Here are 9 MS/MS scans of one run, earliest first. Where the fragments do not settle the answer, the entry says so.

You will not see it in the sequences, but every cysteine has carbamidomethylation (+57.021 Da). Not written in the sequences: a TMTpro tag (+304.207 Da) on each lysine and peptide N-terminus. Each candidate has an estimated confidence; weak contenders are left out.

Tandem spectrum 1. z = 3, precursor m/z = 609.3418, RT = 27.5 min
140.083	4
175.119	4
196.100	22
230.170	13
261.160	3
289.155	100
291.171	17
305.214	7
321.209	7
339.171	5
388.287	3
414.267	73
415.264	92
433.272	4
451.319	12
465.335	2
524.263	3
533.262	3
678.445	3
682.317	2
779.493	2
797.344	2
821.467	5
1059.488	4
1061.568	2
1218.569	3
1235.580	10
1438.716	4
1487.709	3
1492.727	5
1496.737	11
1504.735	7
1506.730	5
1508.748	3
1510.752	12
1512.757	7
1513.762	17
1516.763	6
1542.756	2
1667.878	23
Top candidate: QTENARPSGEK at M+1
ID confidence: tentative, 60%
Other contenders: other (tentative, 40%)
Ions assigned: 451.319 y1, 305.214 tag ion, 821.467 y5, 433.272 b1

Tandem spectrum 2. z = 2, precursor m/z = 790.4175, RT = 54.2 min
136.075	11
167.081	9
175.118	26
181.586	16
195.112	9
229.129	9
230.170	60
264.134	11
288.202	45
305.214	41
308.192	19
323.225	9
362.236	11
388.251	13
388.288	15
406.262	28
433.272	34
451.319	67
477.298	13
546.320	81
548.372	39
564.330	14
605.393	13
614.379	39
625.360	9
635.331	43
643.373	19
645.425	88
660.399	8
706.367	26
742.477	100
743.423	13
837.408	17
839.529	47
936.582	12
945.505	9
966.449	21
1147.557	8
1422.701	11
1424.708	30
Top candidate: QSN(+0.98)AMEYK
ID confidence: firm, 98%
Share of listed intensity explained: 30%
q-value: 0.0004
Ions assigned: 451.319 y1, 635.331 b3, 305.214 tag ion, 614.379 y2, 433.272 b1, 706.367 b4, 966.449 b6, 837.408 b5, 743.423 y3, 136.075 immonium Y, 945.505 y5, 1147.557 y7

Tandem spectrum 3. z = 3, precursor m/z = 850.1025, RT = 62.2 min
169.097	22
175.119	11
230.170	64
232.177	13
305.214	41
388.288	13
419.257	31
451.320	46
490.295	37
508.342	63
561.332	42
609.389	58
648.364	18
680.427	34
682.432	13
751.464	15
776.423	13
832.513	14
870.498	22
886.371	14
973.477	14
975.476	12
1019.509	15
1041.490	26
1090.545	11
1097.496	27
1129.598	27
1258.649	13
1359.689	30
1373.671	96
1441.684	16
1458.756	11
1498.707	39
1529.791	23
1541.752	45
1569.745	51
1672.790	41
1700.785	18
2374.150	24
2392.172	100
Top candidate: NAASQQDAVTEGAMPAATGK with a sodium ion in place of a proton (+21.982 Da) (unlocalised)
ID confidence: good, 90%
Ions assigned: 508.342 y2, 609.389 y3, 1569.745 b13, 451.320 y1, 1541.752 a13, 561.332 b3, 305.214 tag ion, 1672.790 a14, 1498.707 b12, 490.295 b2, 680.427 y4, 419.257 b1, 1359.689 y11, 1529.791 y13, 169.097 int. PA, 648.364 b4, 1700.785 b14, 1441.684 b11, 1019.509 b7, 751.464 y5, 776.423 b5, 1258.649 y10, 1458.756 y12, 1090.545 b8

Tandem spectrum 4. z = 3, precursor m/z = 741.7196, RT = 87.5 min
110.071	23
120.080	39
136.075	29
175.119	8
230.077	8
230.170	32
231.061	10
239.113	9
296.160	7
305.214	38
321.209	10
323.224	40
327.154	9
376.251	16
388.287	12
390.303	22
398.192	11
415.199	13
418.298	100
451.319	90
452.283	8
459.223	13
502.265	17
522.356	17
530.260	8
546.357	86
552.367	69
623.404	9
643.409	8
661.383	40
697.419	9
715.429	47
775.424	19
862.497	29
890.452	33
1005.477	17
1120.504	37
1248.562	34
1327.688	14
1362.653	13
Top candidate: LQDNDDDQLFYTK
ID confidence: firm, 99%
Share of listed intensity explained: 72%
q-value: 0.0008
Termini: one end was not made by the enzyme
Ions assigned: 418.298 b1, 451.319 y1, 546.357 b2, 552.367 y2, 715.429 y3, 661.383 b3, 120.080 immonium F, 305.214 tag ion, 1120.504 b7, 1248.562 b8, 890.452 b5, 862.497 y4, 136.075 immonium Y, 390.303 a1, 775.424 b4, 1005.477 b6, 231.061 int. DD, 697.419 y3-H2O, 230.077 int. DN

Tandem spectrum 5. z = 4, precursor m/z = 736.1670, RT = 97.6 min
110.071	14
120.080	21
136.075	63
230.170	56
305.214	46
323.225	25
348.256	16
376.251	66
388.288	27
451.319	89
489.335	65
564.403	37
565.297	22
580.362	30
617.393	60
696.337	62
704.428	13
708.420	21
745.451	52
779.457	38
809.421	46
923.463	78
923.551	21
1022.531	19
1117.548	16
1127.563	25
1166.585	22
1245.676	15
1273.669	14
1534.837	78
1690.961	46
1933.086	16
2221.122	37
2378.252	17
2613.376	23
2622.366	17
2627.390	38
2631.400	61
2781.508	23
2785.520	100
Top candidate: ALQQYTLEPSEKPFDLK with a sodium ion in place of a proton (+21.982 Da) (unlocalised)
ID confidence: good, 90%
Ions assigned: 451.319 y1, 376.251 b1, 489.335 b2, 136.075 immonium Y, 617.393 b3, 745.451 b4, 1690.961 y9, 305.214 tag ion, 564.403 y2, 923.551 y5, 120.080 immonium F, 2378.252 b15, 348.256 a1, 1933.086 y11

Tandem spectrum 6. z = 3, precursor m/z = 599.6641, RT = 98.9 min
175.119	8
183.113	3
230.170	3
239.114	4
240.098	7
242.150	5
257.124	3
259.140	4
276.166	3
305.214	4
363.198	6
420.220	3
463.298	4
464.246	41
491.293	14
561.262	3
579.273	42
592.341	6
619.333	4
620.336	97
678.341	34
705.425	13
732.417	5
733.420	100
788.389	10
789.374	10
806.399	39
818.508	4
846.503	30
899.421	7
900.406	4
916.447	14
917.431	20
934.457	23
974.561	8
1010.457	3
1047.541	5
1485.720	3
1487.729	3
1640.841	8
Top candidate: WELLQQVDTTTR at M+3
ID confidence: firm, 99%
Share of listed intensity explained: 50%
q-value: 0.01
Ions assigned: 733.420 b3, 620.336 b2, 846.503 b4, 491.293 b1, 705.425 a3, 175.119 y1, 974.561 b5, 592.341 a2, 242.150 int. LQ, 463.298 a1, 818.508 a4, 305.214 tag ion, 259.140 y2-NH3, 257.124 int. QQ, 276.166 y2

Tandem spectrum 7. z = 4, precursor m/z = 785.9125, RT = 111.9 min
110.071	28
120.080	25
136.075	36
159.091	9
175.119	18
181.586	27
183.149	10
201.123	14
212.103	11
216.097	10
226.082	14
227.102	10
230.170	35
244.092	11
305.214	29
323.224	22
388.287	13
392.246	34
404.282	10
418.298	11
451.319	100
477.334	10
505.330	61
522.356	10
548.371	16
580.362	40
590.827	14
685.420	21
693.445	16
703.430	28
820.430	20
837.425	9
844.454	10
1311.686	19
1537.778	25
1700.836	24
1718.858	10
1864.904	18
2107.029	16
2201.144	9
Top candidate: SIPTVNENLENYYLEVNELEK, carrying a sodium ion in place of a proton (+21.982 Da) at an undetermined site
ID confidence: tentative, 40%
Other contenders: other (tentative, 60%)
Ions assigned: 451.319 y1, 505.330 b2, 580.362 y2, 136.075 immonium Y, 392.246 b1, 305.214 tag ion, 703.430 b4, 1537.778 b11, 1700.836 b12, 685.420 b4-H2O, 693.445 y3, 201.123 int. TV, 226.082 int. EN-H2O, 244.092 int. EN, 216.097 int. EN-CO, 477.334 a2

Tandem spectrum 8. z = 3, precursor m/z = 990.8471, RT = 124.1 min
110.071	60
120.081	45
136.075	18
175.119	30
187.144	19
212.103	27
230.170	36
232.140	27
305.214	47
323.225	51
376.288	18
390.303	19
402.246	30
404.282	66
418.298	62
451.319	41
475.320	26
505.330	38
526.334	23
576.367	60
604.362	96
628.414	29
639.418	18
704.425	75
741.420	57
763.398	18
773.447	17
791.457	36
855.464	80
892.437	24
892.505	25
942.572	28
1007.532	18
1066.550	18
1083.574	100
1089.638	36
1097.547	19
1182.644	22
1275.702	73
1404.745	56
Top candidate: VTAQSTN(+0.98)SEETIEGEFNTVLLAVGR
ID confidence: firm, 98%
Share of listed intensity explained: 47%
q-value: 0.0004
Ions assigned: 704.425 b4, 1275.702 y12, 404.282 b1, 576.367 b3, 1404.745 y13, 305.214 tag ion, 120.081 immonium F, 505.330 b2, 791.457 b5, 1089.638 y10, 402.246 y4, 175.119 y1, 628.414 y6, 942.572 y9, 232.140 y2, 892.505 b6, 376.288 a1, 1007.532 b7, 773.447 b5-H2O

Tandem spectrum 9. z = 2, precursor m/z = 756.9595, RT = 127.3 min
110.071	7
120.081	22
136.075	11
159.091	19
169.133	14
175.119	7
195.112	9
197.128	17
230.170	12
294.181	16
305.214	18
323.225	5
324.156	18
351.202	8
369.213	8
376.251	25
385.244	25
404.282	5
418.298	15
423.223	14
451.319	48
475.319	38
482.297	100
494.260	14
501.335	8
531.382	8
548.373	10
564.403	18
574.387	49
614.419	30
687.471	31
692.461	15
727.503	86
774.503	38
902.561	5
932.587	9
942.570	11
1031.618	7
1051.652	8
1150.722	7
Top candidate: AVVLSWAPPVGL
ID confidence: firm, 99%
Share of listed intensity explained: 52%
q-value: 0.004
Termini: one end was not made by the enzyme
Ions assigned: 482.297 y5, 574.387 b3, 475.319 b2, 774.503 b5, 687.471 b4, 376.251 b1, 385.244 y4, 159.091 immonium W, 305.214 tag ion, 197.128 int. PV, 294.181 int. PPV, 169.133 int. PV-CO, 942.570 b6-H2O, 195.112 int. PP, 351.202 int. PPVG, 1031.618 b7

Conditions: The sample is from Mus musculus. Experimental condition: material: chondrocytes; extract: total protein (unenriched); fraction: 09. Proteolytic enzyme: trypsin. Measured on Orbitrap Fusion Lumos.